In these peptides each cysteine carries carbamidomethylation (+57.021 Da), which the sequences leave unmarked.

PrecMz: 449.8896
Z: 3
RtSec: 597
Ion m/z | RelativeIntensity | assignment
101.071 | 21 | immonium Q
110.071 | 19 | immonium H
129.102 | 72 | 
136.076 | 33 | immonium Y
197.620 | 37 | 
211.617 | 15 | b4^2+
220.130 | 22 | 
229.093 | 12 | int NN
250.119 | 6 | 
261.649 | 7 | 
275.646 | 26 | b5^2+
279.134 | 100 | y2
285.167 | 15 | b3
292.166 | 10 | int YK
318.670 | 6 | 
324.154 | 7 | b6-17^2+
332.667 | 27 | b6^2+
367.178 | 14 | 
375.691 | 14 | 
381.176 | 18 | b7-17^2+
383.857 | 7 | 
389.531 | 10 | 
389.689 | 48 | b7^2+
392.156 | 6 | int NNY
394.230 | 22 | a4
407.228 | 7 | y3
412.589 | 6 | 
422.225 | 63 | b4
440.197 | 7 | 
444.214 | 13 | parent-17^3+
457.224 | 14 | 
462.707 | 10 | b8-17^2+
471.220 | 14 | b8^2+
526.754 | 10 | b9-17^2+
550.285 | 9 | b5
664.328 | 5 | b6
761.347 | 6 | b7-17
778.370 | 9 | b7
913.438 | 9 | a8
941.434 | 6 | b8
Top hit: R(me)GGHQNNYKPY
Match probability: 0.99
PTMs: methylation on R1
Molecular formula: C59H86N20O17
Theoretical neutral mass: 1346.6480 Da
Precursor error: -0.7 ppm
Explained intensity: 71%
Bonds covered: 7 of 10
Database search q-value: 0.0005
Protein: Heterogeneous nuclear ribonucleoprotein A/B (HNRNPAB, Q99729)
Species: Homo sapiens
Precursor neutral mass: 1346.647 Da
Stretches of unproven order: R1-G3, P10-Y11

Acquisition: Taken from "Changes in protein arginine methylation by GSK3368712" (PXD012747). The sample was taken from Homo sapiens. Enzyme: trypsin. The fragmentation method was HCD.